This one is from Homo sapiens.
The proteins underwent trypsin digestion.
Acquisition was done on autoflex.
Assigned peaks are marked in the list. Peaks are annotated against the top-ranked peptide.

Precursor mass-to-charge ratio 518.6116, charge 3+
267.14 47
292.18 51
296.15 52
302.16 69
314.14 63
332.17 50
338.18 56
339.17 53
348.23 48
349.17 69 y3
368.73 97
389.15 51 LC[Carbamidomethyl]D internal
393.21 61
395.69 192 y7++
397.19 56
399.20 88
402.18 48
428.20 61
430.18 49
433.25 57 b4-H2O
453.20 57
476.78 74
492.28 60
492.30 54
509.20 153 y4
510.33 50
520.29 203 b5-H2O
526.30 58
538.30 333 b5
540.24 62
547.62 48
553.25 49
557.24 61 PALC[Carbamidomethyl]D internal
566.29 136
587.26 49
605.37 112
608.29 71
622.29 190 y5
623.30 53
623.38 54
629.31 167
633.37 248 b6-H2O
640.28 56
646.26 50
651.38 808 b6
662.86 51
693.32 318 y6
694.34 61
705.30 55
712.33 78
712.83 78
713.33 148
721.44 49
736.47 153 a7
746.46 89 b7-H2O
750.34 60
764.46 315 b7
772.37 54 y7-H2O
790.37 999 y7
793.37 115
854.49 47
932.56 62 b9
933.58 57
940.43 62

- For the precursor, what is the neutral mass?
  Neutral mass: 1552.813 Da; formula: (m/z − 1.00728) × 3.

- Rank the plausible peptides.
  LLSHSLLPALC[Carbamidomethyl]DSK (99%)

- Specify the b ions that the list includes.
  b5, b6, b7 and b9.